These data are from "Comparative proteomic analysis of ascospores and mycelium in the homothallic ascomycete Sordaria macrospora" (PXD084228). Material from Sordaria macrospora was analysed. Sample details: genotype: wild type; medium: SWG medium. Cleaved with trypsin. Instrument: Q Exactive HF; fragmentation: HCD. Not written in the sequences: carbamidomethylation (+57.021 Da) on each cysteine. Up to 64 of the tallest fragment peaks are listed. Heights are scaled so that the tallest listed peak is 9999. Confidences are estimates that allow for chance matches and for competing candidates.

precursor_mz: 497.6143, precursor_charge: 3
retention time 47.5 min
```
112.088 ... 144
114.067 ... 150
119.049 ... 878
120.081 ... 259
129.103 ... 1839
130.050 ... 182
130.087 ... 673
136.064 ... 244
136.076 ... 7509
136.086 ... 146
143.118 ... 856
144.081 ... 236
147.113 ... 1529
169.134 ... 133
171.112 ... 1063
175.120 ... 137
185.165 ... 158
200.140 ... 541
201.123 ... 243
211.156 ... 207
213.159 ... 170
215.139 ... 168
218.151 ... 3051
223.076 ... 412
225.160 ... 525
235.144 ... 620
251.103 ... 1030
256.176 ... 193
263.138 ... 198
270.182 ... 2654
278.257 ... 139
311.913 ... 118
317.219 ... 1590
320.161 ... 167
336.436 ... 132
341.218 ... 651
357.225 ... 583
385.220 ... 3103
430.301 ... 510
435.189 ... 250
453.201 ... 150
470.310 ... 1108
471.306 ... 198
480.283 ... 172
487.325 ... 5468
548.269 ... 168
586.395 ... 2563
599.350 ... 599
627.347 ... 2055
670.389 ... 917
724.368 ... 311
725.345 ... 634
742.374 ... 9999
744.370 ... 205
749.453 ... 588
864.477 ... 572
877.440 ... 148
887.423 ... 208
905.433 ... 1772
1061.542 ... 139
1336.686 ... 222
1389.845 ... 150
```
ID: RVELEDYVGLVAK 0.99
Modified residues: none
Calculated monoisotopic mass: 1489.8140 Da
Precursor error: +4.7 ppm
Residues whose order the peaks leave open: R1-V2, L4-E5
Interpreted peaks:
112.088,Imm-R-17
120.081,b2-17^2+
129.103,y1-18
130.087,y1-17
136.076,Imm-Y
143.118,internal GL-28
147.113,y1
171.112,internal GL
185.165,internal LV-28
200.140,y2-18
201.123,y2-17
213.159,internal LV
218.151,y2
235.144,internal YV-28
256.176,b2
263.138,internal YV
270.182,internal VGL
317.219,y3
320.161,internal YVG
341.218,internal GLVA
357.225,a3
385.220,b3
430.301,y4
435.189,internal DYVG
487.325,y5
586.395,y6
599.350,a5
627.347,b5
724.368,b6-18
725.345,b6-17
742.374,b6
749.453,y7
864.477,y8
877.440,a7
887.423,b7-18
905.433,b7
1061.542,b9